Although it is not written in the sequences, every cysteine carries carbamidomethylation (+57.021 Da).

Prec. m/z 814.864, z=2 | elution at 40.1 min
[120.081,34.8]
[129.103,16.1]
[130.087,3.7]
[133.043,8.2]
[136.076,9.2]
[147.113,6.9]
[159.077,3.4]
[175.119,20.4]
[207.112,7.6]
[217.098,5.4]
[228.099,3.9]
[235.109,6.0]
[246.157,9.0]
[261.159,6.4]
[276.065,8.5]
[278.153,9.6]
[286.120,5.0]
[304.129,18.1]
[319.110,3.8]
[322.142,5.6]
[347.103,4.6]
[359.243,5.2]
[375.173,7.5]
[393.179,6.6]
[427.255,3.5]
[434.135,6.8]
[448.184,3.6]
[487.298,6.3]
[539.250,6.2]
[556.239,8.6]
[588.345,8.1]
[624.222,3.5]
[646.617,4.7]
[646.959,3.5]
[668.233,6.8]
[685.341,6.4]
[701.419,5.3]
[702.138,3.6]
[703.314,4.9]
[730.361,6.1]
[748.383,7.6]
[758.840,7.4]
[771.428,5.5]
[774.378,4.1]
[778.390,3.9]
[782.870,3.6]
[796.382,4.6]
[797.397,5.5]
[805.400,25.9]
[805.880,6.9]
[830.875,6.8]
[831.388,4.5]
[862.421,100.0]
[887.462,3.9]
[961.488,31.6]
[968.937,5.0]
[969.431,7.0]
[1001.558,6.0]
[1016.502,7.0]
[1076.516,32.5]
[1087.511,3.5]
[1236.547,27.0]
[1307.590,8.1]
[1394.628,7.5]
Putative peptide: FSSACDVGGCTGALAR (very strong)
Elemental formula: C65H105N21O24S2
Theoretical neutral mass: 1627.7083 Da
Explained intensity: 68%
Bonds covered: 13 of 15
Protein match: Probable bifunctional dTTP/UTP pyrophosphatase/methyltransferase protein (ASMTL, O95671)
Location: 452-467
Organism: Homo sapiens
Order taken from the database: F1-S2, G12-A13
Fragment matches:
862.42 → y_9
120.08 → imm. F
1076.52 → y_11
961.49 → y_10
1236.55 → y_12
805.40 → y_8
175.12 → y_1
304.13 → b_3-H2O
246.16 → y_2
276.07 → int. CD
133.04 → imm. C(cam)
1307.59 → y_13
588.35 → y_6
207.11 → a_2
748.38 → y_7
1394.63 → y_14
375.17 → b_4-H2O
434.14 → int. SACD
668.23 → b_6
393.18 → b_4
487.30 → y_5
730.36 → y_7-H2O
235.11 → b_2
322.14 → b_3
217.10 → b_2-H2O
359.24 → y_3
347.10 → int. ACD
319.11 → int. SAC
159.08 → int. SA

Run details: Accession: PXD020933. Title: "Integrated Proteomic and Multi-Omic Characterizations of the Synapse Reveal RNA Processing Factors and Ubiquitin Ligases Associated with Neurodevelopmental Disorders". The study covers Homo sapiens and Mus musculus. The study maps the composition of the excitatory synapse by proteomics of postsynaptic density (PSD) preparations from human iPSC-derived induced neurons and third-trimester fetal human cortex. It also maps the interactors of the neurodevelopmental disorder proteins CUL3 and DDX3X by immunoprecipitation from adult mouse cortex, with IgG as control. Sample conditions: strain: hiPSC-derived induced neurons; material: induced neurons; time: 3 weeks; extract: postsynaptic density fraction. Digestion of the proteins employed trypsin. Instrument: Q Exactive (fragmentation by HCD).